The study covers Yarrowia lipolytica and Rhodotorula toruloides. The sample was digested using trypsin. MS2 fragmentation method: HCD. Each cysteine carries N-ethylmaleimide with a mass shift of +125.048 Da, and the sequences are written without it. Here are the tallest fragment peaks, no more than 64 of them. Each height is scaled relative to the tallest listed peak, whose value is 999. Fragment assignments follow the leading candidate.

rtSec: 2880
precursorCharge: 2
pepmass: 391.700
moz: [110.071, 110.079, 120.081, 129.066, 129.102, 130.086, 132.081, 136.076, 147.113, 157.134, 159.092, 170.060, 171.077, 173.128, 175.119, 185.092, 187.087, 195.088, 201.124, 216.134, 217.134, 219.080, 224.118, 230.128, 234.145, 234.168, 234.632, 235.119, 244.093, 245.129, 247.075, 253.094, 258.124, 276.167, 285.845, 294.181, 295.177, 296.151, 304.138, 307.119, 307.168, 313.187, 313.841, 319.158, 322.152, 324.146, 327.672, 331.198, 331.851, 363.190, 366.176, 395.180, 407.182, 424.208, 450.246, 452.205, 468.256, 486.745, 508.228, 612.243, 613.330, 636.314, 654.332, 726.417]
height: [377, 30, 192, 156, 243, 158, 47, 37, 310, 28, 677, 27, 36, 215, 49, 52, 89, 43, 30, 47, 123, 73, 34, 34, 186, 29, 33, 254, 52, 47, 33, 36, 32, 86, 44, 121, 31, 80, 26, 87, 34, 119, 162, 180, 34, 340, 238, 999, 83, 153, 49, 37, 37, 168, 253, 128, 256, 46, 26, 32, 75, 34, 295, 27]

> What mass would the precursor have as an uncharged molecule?
In daltons, 781.385, from (m/z − 1.00728) × 2.

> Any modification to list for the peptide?
No.

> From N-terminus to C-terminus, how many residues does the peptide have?
A total of 7 residues.

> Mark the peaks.
147.113,y1+ +K
234.145,y2+ +S
331.198,y3+ +P
468.256,y4+ +H
234.632,y4++
654.332,y5+ +W
327.672,y5++
363.190,y6++ +A
129.066,b2+ +GA
452.205,b4+ +WH
129.102,y1-H2O+
130.086,y1-NH3+
216.134,y2-H2O+
313.187,y3-H2O+
450.246,y4-H2O+
319.158,y5-NH3++
424.208,a4+
185.092,internal-PS
230.128,internal-AW-CO
235.119,internal-HP
258.124,internal-AW
296.151,internal-WH-CO
304.138,internal-HPS-H2O
322.152,internal-HPS
324.146,internal-WH
395.180,internal-AWH
508.228,internal-WHPS
110.071,imm H
159.092,imm W

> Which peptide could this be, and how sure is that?
GAWHPSK
Est. probability: 99%

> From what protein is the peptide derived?
BY PROTMAP: gi|342319576|gb|EGU11523.1| 60S ribosomal protein L3 [Rhodotorula glutinis ATCC 204091] (FGENESH: predicted gene_6.36, A0A0K3CE84, Rhodotorula toruloides), residues 304 to 310 (other genes whose proteins hold it: 3).

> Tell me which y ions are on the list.
y1, y2, y3, y4, y5 and y6.

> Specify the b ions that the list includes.
b2 and b4.